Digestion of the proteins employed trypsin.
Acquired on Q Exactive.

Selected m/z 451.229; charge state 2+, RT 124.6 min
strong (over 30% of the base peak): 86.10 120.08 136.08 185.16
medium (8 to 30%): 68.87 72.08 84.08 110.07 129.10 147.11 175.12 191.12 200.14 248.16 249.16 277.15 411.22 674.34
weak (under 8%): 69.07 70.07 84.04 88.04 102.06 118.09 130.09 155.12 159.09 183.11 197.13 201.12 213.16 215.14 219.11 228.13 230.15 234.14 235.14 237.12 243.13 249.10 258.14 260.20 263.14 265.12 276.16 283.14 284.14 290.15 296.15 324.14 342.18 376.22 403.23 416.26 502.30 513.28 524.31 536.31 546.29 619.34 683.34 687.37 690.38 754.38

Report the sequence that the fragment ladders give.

With a charge of 2+, the precursor at m/z 451.229 amounts to 900.443 Da as a neutral molecule.

y series, read from the C-terminus, starting from water plus a proton (19.018):
y1 147.11: +128.09 = K
y2 276.16: +129.05 = E
y4 536.31: +260.15 = a gap, perhaps F + L/I
y5 683.34: +147.03 = M(+15.99)
y6 754.38: +71.04 = A
From the final y ion to the whole peptide (MH+): 147.07 = F

Together the steps give FAM[+15.9949][260.15 Da]EK, with each open stretch written as its mass.

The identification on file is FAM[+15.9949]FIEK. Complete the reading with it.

FI weighs 260.152, for the gap of 260.15.
The whole peptide comes to 900.442 Da, against 900.443 measured.

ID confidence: 0.99
Peak identities:
84.04: imm E-H2O
84.08: imm K-NH3
86.10: imm L/I
102.06: imm E
120.08: imm F
129.10: y1-H2O
130.09: y1-NH3
147.11: y1
191.12: a2
219.11: b2
258.14: y2-H2O
276.16: y2
342.18: y5++
536.31: y4
619.34: y5-CH4SO
683.34: y5
690.38: y6-CH4SO
754.38: y6
Looks chimeric with: IVYLYTK, charge 2, m/z 450.27; its peaks: b2 213.16, y2 248.16, b3 376.22, y3 411.22, y4 524.31, y5 687.37